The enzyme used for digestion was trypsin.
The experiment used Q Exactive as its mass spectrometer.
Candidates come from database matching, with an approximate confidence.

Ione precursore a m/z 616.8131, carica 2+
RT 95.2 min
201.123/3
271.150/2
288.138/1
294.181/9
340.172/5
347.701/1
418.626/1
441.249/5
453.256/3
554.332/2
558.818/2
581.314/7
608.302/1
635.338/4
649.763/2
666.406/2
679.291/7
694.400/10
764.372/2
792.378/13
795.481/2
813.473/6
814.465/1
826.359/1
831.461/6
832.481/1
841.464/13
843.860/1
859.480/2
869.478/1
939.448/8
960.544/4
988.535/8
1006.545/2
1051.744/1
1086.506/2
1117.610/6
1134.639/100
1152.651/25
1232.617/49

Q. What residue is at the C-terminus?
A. Lysine, symbol K.

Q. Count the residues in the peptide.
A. The peptide has 9 residues.

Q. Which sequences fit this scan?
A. RNS(+79.97)LQLFFK
Estimated probability: 99%

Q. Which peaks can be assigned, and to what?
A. y2+ 294.181, y3+ 441.249, y4+ 554.332, y6+ 795.481, b2+ 271.150, b5+ 679.291, b6+ 792.378, b7+ 939.448, b8+ 1086.506, b3-H3PO4+ 340.172, b4-H3PO4+ 453.256, b5-H3PO4+ 581.314, b6-H3PO4+ 694.400, b6-H3PO4++ 347.701, b7-H3PO4+ 841.464, b8-H3PO4+ 988.535, prec-NH3++ 608.302, prec+ 1232.617

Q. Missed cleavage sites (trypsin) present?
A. Uncut after R1; total 1.